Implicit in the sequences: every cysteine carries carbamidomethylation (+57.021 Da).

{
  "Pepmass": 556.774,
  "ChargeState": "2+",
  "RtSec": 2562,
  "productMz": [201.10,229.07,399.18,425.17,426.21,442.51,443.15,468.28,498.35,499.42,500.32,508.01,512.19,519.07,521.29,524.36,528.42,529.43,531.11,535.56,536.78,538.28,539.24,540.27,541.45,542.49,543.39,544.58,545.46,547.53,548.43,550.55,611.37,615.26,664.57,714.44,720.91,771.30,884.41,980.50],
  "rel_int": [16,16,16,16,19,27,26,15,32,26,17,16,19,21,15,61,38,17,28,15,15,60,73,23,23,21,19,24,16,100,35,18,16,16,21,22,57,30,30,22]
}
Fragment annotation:
| m/z | ion |
|---|---|
| 201.10 | a2 |
| 229.07 | b2 |
| 399.18 | y3 |
| 498.35 | y4 |
| 547.53 | precursor-H2O++ |
| 611.37 | y5 |
| 615.26 | b5 |
| 714.44 | b6 |
| 771.30 | y6 |
| 884.41 | y7 |
| 980.50 | b8 |
Proposed peptide: DILCLVEHN
Match confidence: firm, 99%
Alternatives: -
Mods: only the fixed ones; Formula: C47H77N13O16S; Matched intensity: 29%; Cleavages seen: 6 of 8; Observed mass: 1111.533 Da; Peptide ends: one end was not made by the enzyme

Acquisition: Recorded for this sample: run type: standard; material: synthetic tryptic peptide pool. Fragmentation by CID; spectra measured on Orbitrap Fusion ETD. Fragment masses are of low resolution, good to about 0.5 m/z. Source: synthetic peptides.